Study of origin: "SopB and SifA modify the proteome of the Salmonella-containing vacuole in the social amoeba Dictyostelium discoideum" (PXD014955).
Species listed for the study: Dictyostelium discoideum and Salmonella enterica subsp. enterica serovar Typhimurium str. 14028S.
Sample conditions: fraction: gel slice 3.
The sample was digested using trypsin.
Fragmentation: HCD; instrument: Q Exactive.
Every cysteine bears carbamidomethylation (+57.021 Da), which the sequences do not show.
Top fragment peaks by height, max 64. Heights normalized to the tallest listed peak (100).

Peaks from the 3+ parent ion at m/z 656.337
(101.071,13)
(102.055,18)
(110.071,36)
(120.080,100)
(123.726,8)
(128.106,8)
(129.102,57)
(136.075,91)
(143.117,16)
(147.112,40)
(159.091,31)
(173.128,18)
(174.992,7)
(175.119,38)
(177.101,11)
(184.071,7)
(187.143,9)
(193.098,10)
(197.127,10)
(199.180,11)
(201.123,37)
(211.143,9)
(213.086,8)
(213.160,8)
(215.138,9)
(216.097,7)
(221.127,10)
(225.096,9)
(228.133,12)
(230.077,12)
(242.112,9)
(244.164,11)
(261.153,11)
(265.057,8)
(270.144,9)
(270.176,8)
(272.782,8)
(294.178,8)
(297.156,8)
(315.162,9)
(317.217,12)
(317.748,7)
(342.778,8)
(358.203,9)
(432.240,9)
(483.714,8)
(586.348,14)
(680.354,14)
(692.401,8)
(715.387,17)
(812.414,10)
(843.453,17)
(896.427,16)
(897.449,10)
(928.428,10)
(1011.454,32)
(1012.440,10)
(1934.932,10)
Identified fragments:
147.112  y1
317.217  y3
432.240  y4
680.354  y6
896.427  y8
1011.454  y9
586.348  b6
715.387  b7
358.203  b7^2
843.453  b8
129.102  y1-H2O
228.133  b5-H2O^2
101.071  Imm-Q
102.055  Imm-E
120.080  Imm-F
Ranking:
1. KLGSSIEQIDTDFTDGIK	99%
Modifications: none; Theoretical neutral mass: 1965.9895 Da; Explained intensity: 39%; Backbone bonds with an ion: 9 of 17; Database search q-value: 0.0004; Source protein: Alpha-actinin A (abpA, P05095); Species: Dictyostelium discoideum; Residues the ladder does not order: K1-I6, T11-D12, F13-T14, G16-I17